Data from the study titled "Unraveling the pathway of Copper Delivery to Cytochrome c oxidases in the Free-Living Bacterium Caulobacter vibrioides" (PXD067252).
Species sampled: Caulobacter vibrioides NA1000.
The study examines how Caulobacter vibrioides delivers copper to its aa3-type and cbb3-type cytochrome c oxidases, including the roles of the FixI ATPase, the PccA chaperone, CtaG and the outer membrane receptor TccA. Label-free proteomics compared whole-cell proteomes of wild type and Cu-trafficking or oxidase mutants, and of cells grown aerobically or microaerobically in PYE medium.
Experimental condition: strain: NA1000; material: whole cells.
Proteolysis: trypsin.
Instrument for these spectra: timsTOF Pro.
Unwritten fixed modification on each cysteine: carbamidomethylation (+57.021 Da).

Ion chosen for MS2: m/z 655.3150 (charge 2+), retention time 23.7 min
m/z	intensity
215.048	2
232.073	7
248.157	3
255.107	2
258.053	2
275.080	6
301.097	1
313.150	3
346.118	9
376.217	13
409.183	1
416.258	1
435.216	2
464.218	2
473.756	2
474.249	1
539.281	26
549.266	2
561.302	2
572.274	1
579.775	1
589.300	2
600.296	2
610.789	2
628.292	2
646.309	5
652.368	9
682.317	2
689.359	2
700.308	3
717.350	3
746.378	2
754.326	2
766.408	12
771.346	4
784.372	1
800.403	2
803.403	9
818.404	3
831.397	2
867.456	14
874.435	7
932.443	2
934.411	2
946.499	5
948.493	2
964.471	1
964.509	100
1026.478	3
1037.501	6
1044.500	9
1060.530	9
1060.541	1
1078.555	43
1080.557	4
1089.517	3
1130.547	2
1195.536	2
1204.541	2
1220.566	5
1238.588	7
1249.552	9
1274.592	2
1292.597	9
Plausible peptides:
- ACNPTNLYGATK (99%)
Chemical formula: C55H88N16O19S; Calculated mass: 1308.6132 Da; Intensity explained: 69%; Stretches of unproven order: G9-A10, T11-K12
Annotation: 248.157 is y(2) | 376.217 is y(4) | 539.281 is y(5) | 652.368 is y(6) | 766.408 is y(7) | 867.456 is y(8) | 964.509 is y(9) | 1078.555 is y(10) | 1238.588 is y(11) | 232.073 is b(2) | 346.118 is b(3) | 771.346 is b(7) | 934.411 is b(8) | 946.499 is y(9)-18 | 473.756 is y(9)-18^2+ | 474.249 is y(9)-17^2+ | 1060.541 is y(10)-18 | 1220.566 is y(11)-18 | 610.789 is y(11)-18^2+ | 754.326 is b(7)-17 | 646.309 is precursor-18^2+ | 275.080 is CN internal | 313.150 is NPT internal | 589.300 is PTNLY internal